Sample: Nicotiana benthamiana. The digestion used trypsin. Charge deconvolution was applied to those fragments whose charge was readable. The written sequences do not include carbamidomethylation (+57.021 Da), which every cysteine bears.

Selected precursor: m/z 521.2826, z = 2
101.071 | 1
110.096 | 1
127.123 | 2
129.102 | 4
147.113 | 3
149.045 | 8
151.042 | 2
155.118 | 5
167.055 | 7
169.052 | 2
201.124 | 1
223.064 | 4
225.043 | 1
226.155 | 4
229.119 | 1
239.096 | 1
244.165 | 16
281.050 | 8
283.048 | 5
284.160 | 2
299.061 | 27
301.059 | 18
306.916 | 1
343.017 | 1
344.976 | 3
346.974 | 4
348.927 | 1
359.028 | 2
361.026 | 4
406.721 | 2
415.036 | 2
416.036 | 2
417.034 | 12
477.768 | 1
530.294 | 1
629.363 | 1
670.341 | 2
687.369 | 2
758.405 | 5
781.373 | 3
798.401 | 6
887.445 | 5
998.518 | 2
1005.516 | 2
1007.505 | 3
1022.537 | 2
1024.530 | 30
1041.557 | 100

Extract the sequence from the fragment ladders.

The precursor's neutral mass is 1040.551 Da, given m/z 521.2826 and charge 2+.

Starting from water plus a proton (19.018), the y series reads from the C-terminus:
y1 147.113: +128.095 = K
y2 244.165: +97.052 = P
y? 530.294: +286.129 = an unread stretch
y? 629.363: +99.069 = V
y? 758.405: +129.042 = E
y? 887.445: +129.040 = E
Step from the final y ion to the whole peptide (MH+): 154.11 = K with the terminal +26.02

b series, read from the N-terminus, beginning at a proton (1.007):
b1 155.118: +154.111 = K with the terminal +26.02
b2 284.160: +129.042 = E
b? 670.341: +386.181 = an unread stretch
b? 798.401: +128.060 = Q
Whole peptide (MH+, less water) minus the last b ion: 225.15 = tentatively K + P, order unknown

The complement of y 530.294 lies 158.07 from b 670.341: tentatively A + S, or G + T, order unknown

Sequence with mass gaps: [Delta:H(2)C(2)]-KEEV[158.07]QPK.

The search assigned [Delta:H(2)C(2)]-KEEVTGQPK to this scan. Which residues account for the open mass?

158.07 Da is TG, whose residues add up to 158.069.
Calculated mass 1040.550 Da; observed 1040.551 Da.

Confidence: 0.90
Interpreted peaks: 101.071 Q immonium | 127.123 a1 | 129.102 y1-H2O | 147.113 y1 | 155.118 b1 | 226.155 y2-H2O | 244.165 y2 | 284.160 b2 | 530.294 y5 | 629.363 y6 | 670.341 b6 | 758.405 y7 | 781.373 b7-NH3 | 798.401 b7 | 887.445 y8 | 1041.557 p